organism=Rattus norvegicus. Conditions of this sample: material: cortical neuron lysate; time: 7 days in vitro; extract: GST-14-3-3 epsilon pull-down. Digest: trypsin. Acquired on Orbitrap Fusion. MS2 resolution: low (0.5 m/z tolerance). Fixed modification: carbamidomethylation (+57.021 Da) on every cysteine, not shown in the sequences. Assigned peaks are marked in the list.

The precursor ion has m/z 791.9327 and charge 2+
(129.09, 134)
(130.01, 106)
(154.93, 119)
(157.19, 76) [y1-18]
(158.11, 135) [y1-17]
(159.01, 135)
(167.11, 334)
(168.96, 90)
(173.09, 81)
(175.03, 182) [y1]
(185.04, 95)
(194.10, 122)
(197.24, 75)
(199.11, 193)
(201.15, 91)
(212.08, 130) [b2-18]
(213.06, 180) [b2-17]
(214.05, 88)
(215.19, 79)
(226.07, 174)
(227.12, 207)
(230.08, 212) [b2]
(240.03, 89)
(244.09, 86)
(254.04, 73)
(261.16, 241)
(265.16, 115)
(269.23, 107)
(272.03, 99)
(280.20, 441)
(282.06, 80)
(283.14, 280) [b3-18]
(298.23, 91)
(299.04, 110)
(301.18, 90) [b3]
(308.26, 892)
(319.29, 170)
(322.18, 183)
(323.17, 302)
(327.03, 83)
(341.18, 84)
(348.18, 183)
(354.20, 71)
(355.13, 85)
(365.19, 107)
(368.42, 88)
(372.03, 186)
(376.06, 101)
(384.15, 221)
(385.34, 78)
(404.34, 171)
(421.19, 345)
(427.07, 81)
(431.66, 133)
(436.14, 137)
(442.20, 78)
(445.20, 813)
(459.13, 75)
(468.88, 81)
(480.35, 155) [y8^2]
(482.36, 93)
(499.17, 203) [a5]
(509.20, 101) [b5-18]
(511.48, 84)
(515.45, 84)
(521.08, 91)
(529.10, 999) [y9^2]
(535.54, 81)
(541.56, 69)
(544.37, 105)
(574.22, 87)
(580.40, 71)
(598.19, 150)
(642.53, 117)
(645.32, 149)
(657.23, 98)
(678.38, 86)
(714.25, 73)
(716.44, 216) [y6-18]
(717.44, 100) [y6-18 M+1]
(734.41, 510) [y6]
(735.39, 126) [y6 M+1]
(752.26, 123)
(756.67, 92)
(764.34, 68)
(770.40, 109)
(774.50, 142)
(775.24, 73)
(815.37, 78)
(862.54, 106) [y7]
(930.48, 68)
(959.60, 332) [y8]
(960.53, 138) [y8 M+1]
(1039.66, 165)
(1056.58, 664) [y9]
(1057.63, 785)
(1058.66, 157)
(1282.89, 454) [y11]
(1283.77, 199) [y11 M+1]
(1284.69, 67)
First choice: QTAPEPPKPYSLVR
Assignment confidence: 99%
Chemical formula: C72H115N19O21; Monoisotopic mass: 1581.8515 Da; Precursor error: -0.4 ppm; Cleavages seen: 7 of 13; Neutral mass: 1581.851 Da